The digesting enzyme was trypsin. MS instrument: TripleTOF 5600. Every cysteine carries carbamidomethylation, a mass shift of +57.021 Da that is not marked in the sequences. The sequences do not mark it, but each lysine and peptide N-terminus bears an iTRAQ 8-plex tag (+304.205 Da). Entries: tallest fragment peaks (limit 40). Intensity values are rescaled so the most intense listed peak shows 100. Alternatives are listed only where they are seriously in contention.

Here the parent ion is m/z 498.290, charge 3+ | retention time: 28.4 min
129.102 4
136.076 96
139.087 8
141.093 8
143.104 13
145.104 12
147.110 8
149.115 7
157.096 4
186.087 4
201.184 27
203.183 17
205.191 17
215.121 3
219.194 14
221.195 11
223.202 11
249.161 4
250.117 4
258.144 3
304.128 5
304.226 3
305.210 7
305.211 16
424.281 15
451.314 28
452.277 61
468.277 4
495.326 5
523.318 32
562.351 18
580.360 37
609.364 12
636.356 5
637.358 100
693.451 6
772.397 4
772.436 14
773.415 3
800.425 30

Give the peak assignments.
451.31 → y(1) +K
580.36 → y(2) +E
693.45 → y(3) +I
452.28 → b(1) +F
523.32 → b(2) +A
637.36 → b(3) +N
800.43 → b(4) +Y
562.35 → y(2)-18
424.28 → a(1)
495.33 → a(2)
609.36 → a(3)
186.09 → int. AN
136.08 → imm Y
305.21 → intact tag

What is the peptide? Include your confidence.
FANYIEK
Assignment confidence: 99%